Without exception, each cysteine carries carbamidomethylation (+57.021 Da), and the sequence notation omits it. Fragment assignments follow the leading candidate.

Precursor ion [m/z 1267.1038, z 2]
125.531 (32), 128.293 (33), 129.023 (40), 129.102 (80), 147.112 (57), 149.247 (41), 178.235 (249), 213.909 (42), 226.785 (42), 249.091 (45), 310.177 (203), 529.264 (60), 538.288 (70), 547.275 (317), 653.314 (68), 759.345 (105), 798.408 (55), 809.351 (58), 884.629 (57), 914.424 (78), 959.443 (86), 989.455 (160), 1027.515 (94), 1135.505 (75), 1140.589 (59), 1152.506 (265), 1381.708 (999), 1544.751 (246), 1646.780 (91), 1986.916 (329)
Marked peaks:
ion	m/z
y1 +K	147.112
y2 +Y	310.177
y4 +DL	538.288
y5 +D	653.314
y7 +NF	914.424
y8 +L	1027.515
y9 +L	1140.589
y12 +PGS	1381.708
y13 +Y	1544.751
y17	1986.916
b5	547.275
b7 +PD	759.345
b9 +ET	989.455
b10 +Y	1152.506
y1-H2O	129.102
b5-H2O	529.264
Leading candidate: KTSTEPDETYPGSLLNFDDLYK, secure
Modifications: none; Elemental formula: C113H169N25O41; Calculated mass: 2532.1908 Da; Precursor mass error: +0.9 ppm; Explained intensity: 77%; Bond coverage: 11 of 21; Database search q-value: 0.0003; Source protein: Endoplasmic reticulum resident protein 44 isoform X2 (LOC113504396, A0A7E5WP10); Position in protein: 317-338; Protein's organism: Trichoplusia ni; Order taken from the database: K1-E5, P6-D7, E8-T9, P11-S13, N16-F17, D19-L20

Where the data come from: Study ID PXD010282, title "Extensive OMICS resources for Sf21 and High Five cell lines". The study's record names Spodoptera frugiperda and Trichoplusia ni. Recorded for this sample: strain: High Five; material: cells; extract: tryptic peptides, high pH reversed-phase prefractionated; method: MaxQuant Andromeda peak list, HCD FTMS. Protease: trypsin. Peaks come from MaxQuant's processed lists, in which most multiply charged fragments are given as 1+.